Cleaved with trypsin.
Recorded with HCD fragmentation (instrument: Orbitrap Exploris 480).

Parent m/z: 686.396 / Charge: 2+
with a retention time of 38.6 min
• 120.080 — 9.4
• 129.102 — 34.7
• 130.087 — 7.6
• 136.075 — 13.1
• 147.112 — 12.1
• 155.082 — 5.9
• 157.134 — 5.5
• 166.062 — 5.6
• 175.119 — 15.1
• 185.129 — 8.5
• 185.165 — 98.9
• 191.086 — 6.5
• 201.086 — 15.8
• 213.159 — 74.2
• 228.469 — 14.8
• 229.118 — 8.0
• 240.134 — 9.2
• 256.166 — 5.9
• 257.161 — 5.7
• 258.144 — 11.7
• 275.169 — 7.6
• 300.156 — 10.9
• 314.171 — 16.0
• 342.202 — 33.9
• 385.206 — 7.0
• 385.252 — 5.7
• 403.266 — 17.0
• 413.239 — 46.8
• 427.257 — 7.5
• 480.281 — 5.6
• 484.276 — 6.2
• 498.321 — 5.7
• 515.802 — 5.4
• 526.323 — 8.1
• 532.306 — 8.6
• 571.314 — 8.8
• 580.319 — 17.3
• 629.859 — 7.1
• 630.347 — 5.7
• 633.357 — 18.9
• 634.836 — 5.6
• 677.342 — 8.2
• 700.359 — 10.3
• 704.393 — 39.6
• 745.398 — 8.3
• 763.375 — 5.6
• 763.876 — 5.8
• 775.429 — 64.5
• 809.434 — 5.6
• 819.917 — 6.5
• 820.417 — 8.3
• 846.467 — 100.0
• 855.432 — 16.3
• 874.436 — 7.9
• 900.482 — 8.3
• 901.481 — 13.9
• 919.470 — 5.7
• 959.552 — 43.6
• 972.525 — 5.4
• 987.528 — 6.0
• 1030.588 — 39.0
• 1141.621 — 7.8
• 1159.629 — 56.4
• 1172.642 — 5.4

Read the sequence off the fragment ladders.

The precursor is at m/z 686.396, its charge is 2+, and its neutral mass is 1370.777 Da.

y ions: C-terminus first, starting mass water plus a proton (19.018):
y1 147.112: +128.094 = K
y2 275.169: +128.057 = Q
y3 403.266: +128.097 = K
y4 532.306: +129.040 = E
y5 633.357: +101.051 = T
y6 704.393: +71.036 = A
y7 775.429: +71.036 = A
y8 846.467: +71.038 = A
y9 959.552: +113.085 = L/I
y10 1030.588: +71.036 = A
y11 1159.629: +129.041 = E
The last y ion falls 212.16 short of MH+, which corresponds to a gap that could be L/I + V

Here is the b series, read from the N-terminus and starting from a proton (1.007):
b2 213.159: +212.152 = a gap that could be L/I + V
b3 342.202: +129.043 = E
b4 413.239: +71.037 = A
b5 526.323: +113.084 = L/I

Reading, N- to C-terminus: {212.152}EALAAATEKQK (unresolved stretches are given as masses). Mass does not tell L from I, so L stands for either.

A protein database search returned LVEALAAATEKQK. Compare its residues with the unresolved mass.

212.152 Da is LV, whose residues add up to 212.152.
Peptide mass: 1370.777 Da (calculated).

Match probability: 0.99
Matched peaks: 129.102 = y1-H2O; 130.087 = y1-NH3; 147.112 = y1; 157.134 = int(AL-CO); 185.129 = int(AL); 185.165 = a2; 201.086 = int(EA); 213.159 = b2; 229.118 = int(VE); 256.166 = int(ALA); 257.161 = y2-H2O; 258.144 = y2-NH3; 275.169 = y2; 300.156 = int(VEA); 314.171 = int(EAL); 342.202 = b3; 385.206 = int(EALA); 385.252 = y3-H2O; 403.266 = y3; 413.239 = b4; 480.281 = y9^2+; 515.802 = y10^2+; 526.323 = b5; 532.306 = y4; 571.314 = y11-H2O^2+; 580.319 = y11^2+; 629.859 = y12^2+; 633.357 = y5; 704.393 = y6; 775.429 = y7; 846.467 = y8; 959.552 = y9; 1030.588 = y10; 1141.621 = y11-H2O; 1159.629 = y11